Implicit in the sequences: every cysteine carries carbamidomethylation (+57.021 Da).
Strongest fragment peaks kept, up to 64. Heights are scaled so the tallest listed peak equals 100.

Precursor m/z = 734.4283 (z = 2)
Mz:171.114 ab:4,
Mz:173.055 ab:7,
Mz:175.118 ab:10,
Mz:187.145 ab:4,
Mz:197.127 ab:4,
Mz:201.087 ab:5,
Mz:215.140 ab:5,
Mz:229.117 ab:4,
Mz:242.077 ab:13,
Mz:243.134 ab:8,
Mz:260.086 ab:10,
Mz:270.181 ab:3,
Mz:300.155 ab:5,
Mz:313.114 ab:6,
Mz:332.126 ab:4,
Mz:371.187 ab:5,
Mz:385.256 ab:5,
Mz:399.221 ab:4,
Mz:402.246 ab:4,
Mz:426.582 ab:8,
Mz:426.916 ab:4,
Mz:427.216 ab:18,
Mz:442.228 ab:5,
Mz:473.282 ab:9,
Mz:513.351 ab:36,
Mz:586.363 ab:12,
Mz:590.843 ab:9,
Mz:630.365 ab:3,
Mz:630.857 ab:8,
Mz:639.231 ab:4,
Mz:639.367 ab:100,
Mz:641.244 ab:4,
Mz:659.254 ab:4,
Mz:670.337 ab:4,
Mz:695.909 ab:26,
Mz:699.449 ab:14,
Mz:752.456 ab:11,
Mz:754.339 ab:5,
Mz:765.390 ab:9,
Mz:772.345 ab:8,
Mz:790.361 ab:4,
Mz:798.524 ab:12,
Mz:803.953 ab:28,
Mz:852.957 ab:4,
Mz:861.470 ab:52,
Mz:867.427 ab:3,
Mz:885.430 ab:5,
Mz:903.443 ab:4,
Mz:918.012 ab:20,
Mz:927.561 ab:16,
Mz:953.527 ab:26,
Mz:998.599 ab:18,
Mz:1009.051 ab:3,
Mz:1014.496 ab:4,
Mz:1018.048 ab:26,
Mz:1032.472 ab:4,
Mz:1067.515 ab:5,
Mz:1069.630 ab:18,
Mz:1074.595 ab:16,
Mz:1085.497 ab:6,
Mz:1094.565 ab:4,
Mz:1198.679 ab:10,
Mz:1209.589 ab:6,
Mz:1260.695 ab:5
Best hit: VGIEAAEVLLANLR - 0.99
Molecular formula: C65H114N18O20
Theoretical neutral mass: 1466.8457 Da
Error: -2.5 ppm
Explained intensity: 21%
Backbone bonds with an ion: 10 of 13
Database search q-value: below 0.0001
Observed mass: 1466.842 Da
Fragment assignments: 175.118: y1, 270.181: b3, 300.155: int GIE, 399.221: b4, 402.246: y3, 473.282: y4, 586.363: y5, 590.843: y11-H2O++, 670.337: b7, 699.449: y6, 798.524: y7, 927.561: y8, 998.599: y9, 1069.630: y10, 1198.679: y11

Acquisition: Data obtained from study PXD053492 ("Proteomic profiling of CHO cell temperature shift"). The specimen is from Cricetulus griseus. Experimental condition: strain: CHO-K1 (monoclonal antibody producing); material: cells; medium: SFM-II; treatment: temperature shift to 31 °C. Enzymatic digestion was performed using trypsin. Fragment spectra were generated by HCD and measured on Orbitrap Eclipse.